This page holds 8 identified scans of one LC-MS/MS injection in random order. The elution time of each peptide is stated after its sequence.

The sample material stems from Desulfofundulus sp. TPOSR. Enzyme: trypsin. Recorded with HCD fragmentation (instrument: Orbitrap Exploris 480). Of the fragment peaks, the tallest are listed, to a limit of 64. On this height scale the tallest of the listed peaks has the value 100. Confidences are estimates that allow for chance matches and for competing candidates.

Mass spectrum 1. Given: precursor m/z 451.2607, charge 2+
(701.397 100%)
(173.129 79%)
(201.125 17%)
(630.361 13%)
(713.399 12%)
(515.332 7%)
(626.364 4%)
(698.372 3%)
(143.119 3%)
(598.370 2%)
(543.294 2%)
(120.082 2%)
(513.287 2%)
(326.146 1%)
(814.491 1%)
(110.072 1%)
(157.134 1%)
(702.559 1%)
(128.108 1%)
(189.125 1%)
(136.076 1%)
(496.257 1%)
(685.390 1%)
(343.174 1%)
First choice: SLADRLGIG
Certainty: 99%
Annotation: 701.397 y7 | 173.129 a2 | 201.125 b2 | 630.361 y6 | 713.399 b7 | 515.332 y5 | 543.294 b5 | 814.491 y8 | 189.125 y2 | 343.174 internal-ADR
RT: 27.1 min

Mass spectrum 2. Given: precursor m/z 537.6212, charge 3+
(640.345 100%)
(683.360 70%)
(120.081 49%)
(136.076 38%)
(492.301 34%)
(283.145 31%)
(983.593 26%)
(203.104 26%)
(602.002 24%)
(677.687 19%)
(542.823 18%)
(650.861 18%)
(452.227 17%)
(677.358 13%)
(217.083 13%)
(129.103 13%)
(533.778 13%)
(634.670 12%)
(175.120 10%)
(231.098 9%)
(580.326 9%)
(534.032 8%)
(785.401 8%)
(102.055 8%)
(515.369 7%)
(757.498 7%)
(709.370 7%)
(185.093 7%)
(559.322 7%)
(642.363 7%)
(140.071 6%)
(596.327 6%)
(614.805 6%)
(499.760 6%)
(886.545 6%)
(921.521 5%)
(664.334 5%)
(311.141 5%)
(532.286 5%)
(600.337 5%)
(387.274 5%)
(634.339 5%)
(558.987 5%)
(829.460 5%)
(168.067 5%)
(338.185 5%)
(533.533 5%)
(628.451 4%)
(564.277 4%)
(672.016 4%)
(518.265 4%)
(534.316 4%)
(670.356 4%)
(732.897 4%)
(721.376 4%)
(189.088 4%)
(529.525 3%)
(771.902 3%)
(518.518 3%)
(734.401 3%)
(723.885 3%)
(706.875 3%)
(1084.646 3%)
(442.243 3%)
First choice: FYTDTPEEIKLVR
Certainty: 99%
Annotation: 120.081 F immonium | 136.076 Y immonium | 492.301 y8^2 | 283.145 a2 | 983.593 y8 | 542.823 y9^2 | 650.861 y11^2 | 175.120 y1 | 102.055 E immonium | 515.369 y4 | 757.498 y6 | 886.545 y7 | 311.141 b2 | 600.337 y10^2 | 387.274 y3 | 628.451 y5 | 534.316 y9-17^2 | 723.885 y12-17^2 | 1084.646 y9
RT: 28.4 min

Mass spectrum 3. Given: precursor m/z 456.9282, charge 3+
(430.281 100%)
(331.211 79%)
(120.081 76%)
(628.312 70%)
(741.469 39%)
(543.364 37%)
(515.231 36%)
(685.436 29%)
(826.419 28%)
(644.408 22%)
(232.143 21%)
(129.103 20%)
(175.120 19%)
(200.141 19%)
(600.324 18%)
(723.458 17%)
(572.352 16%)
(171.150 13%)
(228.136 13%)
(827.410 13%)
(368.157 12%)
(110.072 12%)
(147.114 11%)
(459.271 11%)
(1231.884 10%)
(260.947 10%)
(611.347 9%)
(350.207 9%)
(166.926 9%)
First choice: FTEHIPTIVVGR
Certainty: 99%
Annotation: 430.281 y4 | 331.211 y3 | 120.081 F immonium | 628.312 b5 | 741.469 y7 | 543.364 y5 | 515.231 b4 | 826.419 b7 | 644.408 y6 | 232.143 y2 | 175.120 y1 | 723.458 y7-18 | 368.157 internal-TEH | 110.072 H immonium | 611.347 y11^2
RT: 26.3 min

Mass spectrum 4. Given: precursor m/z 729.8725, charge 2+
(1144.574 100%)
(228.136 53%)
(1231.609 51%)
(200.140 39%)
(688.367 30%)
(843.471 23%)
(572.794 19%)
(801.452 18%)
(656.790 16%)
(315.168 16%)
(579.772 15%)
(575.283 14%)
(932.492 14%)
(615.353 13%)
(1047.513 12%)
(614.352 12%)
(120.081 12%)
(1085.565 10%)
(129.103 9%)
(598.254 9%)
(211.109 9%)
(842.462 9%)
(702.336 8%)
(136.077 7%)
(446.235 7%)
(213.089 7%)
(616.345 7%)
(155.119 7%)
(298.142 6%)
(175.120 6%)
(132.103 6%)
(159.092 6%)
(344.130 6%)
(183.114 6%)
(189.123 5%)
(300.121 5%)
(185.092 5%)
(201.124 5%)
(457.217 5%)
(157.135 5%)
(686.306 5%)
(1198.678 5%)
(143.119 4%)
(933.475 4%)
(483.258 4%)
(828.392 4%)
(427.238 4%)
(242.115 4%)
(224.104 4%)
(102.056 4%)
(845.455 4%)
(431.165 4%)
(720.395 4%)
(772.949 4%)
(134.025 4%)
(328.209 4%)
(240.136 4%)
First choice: NLSPDMLLEEAAR
Certainty: 99%
Annotation: 1144.574 y10 | 228.136 b2 | 1231.609 y11 | 200.140 a2 | 688.367 y6 | 572.794 y10^2 | 801.452 y7 | 315.168 b3 | 575.283 y5 | 932.492 y8 | 1047.513 y9 | 211.109 b2-17 | 446.235 y4 | 213.089 internal-PD | 298.142 b3-17 | 175.120 y1 | 344.130 internal-PDM | 183.114 internal-LS-18 | 300.121 internal-SPD | 185.092 internal-SP | 201.124 internal-LS | 457.217 internal-PDML | 102.056 E immonium | 431.165 internal-SPDM
RT: 35.5 min

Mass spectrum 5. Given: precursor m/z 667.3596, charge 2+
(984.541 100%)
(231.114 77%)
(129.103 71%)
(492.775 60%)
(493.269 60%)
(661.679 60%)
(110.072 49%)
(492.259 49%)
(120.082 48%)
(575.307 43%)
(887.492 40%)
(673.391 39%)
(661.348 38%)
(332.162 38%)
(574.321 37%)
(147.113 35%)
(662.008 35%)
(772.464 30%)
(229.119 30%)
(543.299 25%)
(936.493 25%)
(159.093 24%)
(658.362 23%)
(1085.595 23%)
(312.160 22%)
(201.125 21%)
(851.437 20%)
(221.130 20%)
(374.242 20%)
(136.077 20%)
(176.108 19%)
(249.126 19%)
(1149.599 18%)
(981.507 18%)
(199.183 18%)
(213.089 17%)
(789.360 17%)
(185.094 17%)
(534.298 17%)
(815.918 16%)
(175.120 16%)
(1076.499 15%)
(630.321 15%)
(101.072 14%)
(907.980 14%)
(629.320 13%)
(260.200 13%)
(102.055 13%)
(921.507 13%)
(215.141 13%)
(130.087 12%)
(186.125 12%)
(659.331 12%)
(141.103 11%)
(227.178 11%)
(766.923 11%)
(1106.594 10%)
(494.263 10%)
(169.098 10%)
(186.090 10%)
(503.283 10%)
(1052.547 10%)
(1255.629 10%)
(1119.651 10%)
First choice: FTTPDVVAENIK
Certainty: 99%
Annotation: 984.541 y9 | 231.114 b2-18 | 129.103 y1-18 | 492.775 y9^2 | 120.082 F immonium | 887.492 y8 | 673.391 y6 | 332.162 b3-18 | 574.321 y5 | 147.113 y1 | 772.464 y7 | 543.299 y10^2 | 658.362 p-18^2 | 1085.595 y10 | 312.160 internal-PDV | 221.130 a2 | 374.242 y3 | 249.126 b2 | 213.089 internal-PD | 185.094 internal-PD-28 | 534.298 y10-18^2 | 260.200 y2 | 102.055 E immonium | 130.087 y1-17 | 503.283 y4
RT: 27.3 min

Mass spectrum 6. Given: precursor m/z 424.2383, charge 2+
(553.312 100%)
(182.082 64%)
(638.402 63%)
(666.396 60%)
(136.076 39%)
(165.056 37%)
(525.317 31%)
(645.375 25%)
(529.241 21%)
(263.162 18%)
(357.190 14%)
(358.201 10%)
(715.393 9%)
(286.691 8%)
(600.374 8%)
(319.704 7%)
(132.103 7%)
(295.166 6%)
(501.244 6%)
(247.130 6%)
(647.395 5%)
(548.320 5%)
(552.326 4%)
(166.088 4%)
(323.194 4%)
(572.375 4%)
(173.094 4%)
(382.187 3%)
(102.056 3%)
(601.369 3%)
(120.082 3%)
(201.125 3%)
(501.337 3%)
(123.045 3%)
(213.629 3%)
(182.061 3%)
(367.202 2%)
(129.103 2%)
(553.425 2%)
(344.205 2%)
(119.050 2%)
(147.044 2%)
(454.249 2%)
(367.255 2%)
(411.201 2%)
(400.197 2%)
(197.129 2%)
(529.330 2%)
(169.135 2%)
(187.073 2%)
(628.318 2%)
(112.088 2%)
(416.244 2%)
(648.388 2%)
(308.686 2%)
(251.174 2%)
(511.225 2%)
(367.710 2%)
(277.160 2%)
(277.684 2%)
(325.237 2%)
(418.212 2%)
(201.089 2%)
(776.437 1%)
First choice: AERPVIY
Certainty: 99%
Annotation: 553.312 b5 | 182.082 y1 | 638.402 a6 | 666.396 b6 | 136.076 Y immonium | 525.317 a5 | 357.190 b3 | 295.166 y2 | 647.395 y5 | 173.094 a2 | 102.056 E immonium | 454.249 b4 | 197.129 internal-PV | 169.135 internal-PV-28 | 112.088 R-17 immonium | 648.388 b6-18 | 277.160 b5^2 | 201.089 b2 | 776.437 y6
RT: 17.1 min

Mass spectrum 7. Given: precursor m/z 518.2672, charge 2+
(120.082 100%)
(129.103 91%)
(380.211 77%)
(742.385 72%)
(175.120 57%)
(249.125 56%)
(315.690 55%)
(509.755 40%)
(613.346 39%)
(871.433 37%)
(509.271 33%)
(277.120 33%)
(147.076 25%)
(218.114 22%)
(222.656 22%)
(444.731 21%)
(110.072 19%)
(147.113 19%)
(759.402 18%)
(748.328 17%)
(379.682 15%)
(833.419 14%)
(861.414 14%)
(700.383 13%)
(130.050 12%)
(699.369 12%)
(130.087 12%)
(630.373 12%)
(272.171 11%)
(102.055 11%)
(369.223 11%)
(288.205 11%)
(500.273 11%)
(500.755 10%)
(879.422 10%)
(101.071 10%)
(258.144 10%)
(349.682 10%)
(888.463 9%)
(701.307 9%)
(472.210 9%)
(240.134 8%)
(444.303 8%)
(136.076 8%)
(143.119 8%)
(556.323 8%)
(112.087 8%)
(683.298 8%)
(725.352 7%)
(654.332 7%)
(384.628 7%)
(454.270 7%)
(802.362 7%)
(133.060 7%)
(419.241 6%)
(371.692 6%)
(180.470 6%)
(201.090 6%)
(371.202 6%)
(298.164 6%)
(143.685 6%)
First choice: FEEGERLR
Certainty: 99%
Annotation: 120.082 F immonium | 380.211 y6^2 | 742.385 y6-17 | 175.120 y1 | 249.125 a2 | 315.690 y5^2 | 509.755 p-17^2 | 613.346 y5-17 | 871.433 y7-17 | 277.120 b2 | 444.731 y7^2 | 748.328 b6 | 833.419 a7 | 861.414 b7 | 630.373 y5 | 102.055 E immonium | 288.205 y2 | 888.463 y7 | 444.303 y3 | 556.323 y4-17 | 112.087 R-17 immonium | 371.692 y6-17^2 | 371.202 y6-18^2
RT: 11.6 min

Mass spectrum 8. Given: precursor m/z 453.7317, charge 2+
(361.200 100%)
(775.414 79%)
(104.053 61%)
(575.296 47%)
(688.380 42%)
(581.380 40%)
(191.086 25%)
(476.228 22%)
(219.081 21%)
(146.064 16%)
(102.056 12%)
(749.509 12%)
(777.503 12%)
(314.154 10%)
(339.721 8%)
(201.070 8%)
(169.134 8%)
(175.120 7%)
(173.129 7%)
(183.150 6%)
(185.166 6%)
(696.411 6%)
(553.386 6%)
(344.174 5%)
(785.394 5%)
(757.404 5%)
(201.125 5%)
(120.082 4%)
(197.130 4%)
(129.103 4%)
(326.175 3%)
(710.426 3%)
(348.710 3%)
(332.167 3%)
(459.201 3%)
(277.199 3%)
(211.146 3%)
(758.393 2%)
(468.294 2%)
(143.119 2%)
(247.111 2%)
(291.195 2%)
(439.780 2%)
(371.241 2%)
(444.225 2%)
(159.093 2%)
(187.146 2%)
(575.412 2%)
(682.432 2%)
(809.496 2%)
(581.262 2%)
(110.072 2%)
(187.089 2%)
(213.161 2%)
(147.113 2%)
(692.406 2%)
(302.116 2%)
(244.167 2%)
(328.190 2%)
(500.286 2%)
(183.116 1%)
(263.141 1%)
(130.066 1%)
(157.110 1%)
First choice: M[Oxidation]AIVDWR
Certainty: 99%
Annotation: 361.200 y2 | 104.053 M immonium | 575.296 y4 | 688.380 y5 | 191.086 a2 | 476.228 y3 | 219.081 b2 | 314.154 b3-18 | 201.070 b2-18 | 175.120 y1 | 185.166 internal-IV-28 | 344.174 y2-17 | 332.167 b3 | 459.201 y3-17 | 159.093 W immonium | 213.161 internal-IV | 302.116 internal-DW | 328.190 internal-IVD | 157.110 y1-18
RT: 29.9 min